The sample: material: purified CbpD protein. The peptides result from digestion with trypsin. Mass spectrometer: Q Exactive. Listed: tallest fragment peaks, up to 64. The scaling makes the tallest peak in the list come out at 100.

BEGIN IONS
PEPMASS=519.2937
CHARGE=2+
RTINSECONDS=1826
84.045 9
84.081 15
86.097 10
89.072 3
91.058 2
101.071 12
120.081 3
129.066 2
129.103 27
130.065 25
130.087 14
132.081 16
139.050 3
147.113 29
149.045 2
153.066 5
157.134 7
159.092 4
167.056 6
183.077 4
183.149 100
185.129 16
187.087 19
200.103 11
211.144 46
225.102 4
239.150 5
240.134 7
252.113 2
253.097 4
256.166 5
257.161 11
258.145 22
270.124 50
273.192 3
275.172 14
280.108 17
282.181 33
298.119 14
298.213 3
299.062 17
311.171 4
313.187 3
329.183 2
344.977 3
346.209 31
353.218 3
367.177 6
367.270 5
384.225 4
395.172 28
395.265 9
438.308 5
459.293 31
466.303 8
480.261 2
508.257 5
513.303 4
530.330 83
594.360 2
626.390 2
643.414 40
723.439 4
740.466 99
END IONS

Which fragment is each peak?
y1 +K (147.113) | y2 +Q (275.172) | y3 +A (346.209) | y4 +L (459.293) | y5 +A (530.330) | y6 +L (643.414) | y7 +P (740.466) | b2 +(-17.03)-QW (298.119) | b3 +P (395.172) | b4 +L (508.257) | y1-H2O (129.103) | y1-NH3 (130.087) | y2-H2O (257.161) | y2-NH3 (258.145) | y3-NH3 (329.183) | y5-NH3 (513.303) | y6-NH3 (626.390) | y7-NH3 (723.439) | b2-H2O (280.108) | a1 (84.045) | a2 (270.124) | a3 (367.177) | a4 (480.261) | int. LA-CO (157.134) | int. PL-CO (183.149) | int. LA (185.129) | int. AQ (200.103) | int. PL (211.144) | int. ALA (256.166) | int. PLA (282.181) | int. LAL (298.213) | int. LAQ (313.187) | int. ALAQ (384.225) | int. PLAL (395.265) | int. PLALA (466.303) | int. PLALAQ (594.360) | imm. K-NH3 (84.081) | imm. L/I (86.097) | imm. Q (101.071) | imm. W (159.092)

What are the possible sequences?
{"(-17.03)-QWPLALAQK": "99%"}

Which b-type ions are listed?
b2, b3 and b4.

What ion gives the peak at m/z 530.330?
That peak, m/z 530.330, is y5: the last 5 residues (ALAQK), charge 1+.

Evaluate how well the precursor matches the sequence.
Calculated m/z: 519.2926; error: +2.2 ppm.

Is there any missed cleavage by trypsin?
No.